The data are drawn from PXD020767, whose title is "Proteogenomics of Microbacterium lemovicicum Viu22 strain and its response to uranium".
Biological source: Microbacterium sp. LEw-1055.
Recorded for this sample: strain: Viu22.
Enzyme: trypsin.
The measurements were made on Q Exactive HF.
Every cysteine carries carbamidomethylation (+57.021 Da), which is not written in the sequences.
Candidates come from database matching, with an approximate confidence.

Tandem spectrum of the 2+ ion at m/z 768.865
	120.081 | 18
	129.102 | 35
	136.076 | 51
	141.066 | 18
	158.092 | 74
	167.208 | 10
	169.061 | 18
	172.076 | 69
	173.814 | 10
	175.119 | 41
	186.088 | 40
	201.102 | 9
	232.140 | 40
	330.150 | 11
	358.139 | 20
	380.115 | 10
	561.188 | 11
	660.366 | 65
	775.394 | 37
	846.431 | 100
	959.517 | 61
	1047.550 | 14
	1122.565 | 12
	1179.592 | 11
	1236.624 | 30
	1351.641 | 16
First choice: NADGGYIADAETLAR
Assignment confidence: 0.99
Lower-ranked matches: none in contention
Mods: none
Elemental formula: C64H101N19O25
Monoisotopic mass: 1535.7216 Da
Explained intensity: 71%
Bonds covered: 9 of 14
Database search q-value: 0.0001
Order taken from the database: N1-A2, A10-A14
Fragment ions: imm. Y at 136.076, a2 at 158.092, b2-NH3 at 169.061, y1 at 175.119, b2 at 186.088, b4 at 358.139, b6-NH3 at 561.188, y6 at 660.366, y7 at 775.394, y8 at 846.431, y9 at 959.517, y10 at 1122.565, y11 at 1179.592, y12 at 1236.624, y13 at 1351.641